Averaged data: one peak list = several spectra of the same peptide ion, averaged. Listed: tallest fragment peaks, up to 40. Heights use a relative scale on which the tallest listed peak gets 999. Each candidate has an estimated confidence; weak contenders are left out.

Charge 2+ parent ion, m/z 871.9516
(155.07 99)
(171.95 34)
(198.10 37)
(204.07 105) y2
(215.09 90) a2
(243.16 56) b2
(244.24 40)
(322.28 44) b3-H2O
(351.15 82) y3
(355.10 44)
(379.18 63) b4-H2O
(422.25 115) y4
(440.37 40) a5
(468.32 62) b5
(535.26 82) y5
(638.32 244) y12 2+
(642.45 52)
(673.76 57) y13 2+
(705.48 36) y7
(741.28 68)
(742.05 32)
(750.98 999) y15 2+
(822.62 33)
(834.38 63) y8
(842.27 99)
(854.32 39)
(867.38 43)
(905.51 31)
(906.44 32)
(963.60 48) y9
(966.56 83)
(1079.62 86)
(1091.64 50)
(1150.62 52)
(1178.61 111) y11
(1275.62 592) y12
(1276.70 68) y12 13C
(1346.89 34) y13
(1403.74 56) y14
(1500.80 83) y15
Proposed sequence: ELPGAPSQEEAVIAFGK, 0.99
Monoisotopic mass: 1741.8887 Da
Bonds covered: 12 of 16
Protein match: DNA-binding dual transcriptional regulator OmpR (ompR, P0AA16)
Residues: 126-142
Species: Escherichia coli
Stretches of unproven order: E1-L2, S7-Q8, A11-V12, G16-K17

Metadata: Taxon: Escherichia coli. Fragmented using HCD. Fragment tolerance: 0.5 m/z.